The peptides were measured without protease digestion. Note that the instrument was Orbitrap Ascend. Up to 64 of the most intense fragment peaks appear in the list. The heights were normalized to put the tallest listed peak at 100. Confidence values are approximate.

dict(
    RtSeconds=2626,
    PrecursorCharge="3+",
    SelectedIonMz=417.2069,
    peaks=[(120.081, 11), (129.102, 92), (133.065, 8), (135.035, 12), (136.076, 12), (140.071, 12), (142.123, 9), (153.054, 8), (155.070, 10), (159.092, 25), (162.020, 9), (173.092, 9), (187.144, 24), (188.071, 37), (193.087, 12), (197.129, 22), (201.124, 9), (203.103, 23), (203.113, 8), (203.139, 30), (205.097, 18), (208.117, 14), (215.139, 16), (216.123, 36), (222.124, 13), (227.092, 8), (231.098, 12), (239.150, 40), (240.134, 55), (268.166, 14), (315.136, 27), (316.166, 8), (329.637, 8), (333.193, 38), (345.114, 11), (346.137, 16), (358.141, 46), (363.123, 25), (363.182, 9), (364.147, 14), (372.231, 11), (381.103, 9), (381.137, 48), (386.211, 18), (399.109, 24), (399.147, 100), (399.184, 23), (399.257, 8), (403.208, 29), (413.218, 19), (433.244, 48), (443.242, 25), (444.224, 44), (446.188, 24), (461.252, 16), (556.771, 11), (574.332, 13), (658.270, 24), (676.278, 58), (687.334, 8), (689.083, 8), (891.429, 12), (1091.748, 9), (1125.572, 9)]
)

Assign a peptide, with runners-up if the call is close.
TEKDSDLQKW, secure, 99%

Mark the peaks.
205.10 → y1
333.19 → y2
461.25 → y3
574.33 → y4
891.43 → y7
231.10 → b2
676.28 → b6
316.17 → y2-NH3
443.24 → y3-H2O
444.22 → y3-NH3
658.27 → b6-H2O
329.64 → b6-H2O++
203.10 → a2
446.19 → internal KDSD
159.09 → immonium W

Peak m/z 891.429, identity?
The ion y7 accounts for m/z 891.429: the last 7 residues (DSDLQKW), charge 1+.

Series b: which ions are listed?
b2 and b6.

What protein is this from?
Kinesin-like protein KIF20B (KIF20B, Q96Q89), residues 1509 to 1518.

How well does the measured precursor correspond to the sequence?
Since the calculated m/z is 417.2068, the error works out to +0.2 ppm.